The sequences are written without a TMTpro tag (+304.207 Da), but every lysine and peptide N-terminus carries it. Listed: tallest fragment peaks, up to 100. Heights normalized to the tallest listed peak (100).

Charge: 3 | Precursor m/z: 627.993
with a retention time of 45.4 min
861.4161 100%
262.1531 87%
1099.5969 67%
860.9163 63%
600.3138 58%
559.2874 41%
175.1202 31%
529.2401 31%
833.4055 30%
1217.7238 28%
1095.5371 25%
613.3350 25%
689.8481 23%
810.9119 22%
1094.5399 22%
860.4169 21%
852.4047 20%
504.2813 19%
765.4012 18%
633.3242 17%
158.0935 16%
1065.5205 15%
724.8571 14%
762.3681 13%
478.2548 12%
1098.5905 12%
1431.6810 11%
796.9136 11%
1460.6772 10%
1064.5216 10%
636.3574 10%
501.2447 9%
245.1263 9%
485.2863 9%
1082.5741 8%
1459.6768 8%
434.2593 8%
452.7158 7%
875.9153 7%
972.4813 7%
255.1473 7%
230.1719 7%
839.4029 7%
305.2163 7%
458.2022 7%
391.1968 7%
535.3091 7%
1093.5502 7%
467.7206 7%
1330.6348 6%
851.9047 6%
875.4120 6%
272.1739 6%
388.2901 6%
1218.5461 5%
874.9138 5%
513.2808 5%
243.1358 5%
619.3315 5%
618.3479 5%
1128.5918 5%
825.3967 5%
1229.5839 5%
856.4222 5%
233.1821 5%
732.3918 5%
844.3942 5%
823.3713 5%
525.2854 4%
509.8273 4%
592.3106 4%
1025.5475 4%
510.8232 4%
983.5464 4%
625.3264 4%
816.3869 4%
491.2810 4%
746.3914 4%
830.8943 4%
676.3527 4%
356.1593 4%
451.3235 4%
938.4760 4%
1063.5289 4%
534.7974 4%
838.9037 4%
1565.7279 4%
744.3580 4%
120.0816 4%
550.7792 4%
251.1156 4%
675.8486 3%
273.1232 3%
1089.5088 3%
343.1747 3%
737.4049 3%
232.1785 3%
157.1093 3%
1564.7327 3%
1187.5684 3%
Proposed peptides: {"ETTEQRAEELESR": 0.99}
Modified residues: only the fixed ones
Elemental formula: C70[13C]7H129N21[15N]2O31
Monoisotopic mass: 1880.9400 Da
Bond coverage: 11 of 12
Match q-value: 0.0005
Source protein: Liprin-alpha-3 (Ppfia3, P60469)
Location: 625-637
Observed mass: 1880.957 Da
Residues whose order the peaks leave open: Q5-R6
Fragment ions: 175.1202 [y1 +R], 262.1531 [y2 +S], 391.1968 [y3 +E], 504.2813 [y4 +L], 633.3242 [y5 +E], 762.3681 [y6 +E], 833.4055 [y7 +A], 559.2874 [y9++ +QR], 724.8571 [y12++ +TTE], 434.2593 [b1 +E], 535.3091 [b2 +T], 636.3574 [b3 +T], 765.4012 [b4 +E], 525.2854 [b6++ +QR], 625.3264 [b8++ +AE], 689.8481 [b9++ +E], 746.3914 [b10++ +L], 810.9119 [b11++ +E], 157.1093 [y1-H2O], 158.0935 [y1-NH3], 245.1263 [y2-NH3], 744.3580 [y6-H2O], 816.3869 [y7-NH3], 972.4813 [y8-NH3], 550.7792 [y9-NH3++], 1229.5839 [y10-NH3], 1330.6348 [y11-NH3], 1431.6810 [y12-NH3], 618.3479 [b3-H2O], 737.4049 [a4], 305.2163 [cleaved tag]

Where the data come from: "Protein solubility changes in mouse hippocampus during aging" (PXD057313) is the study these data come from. Species: Mus musculus. Conditions of this sample: run type: fraction series; material: hippocampus; fraction: 9. The digesting enzyme was trypsin. Tandem mass spectra were obtained on Orbitrap Exploris 480 by means of HCD fragmentation.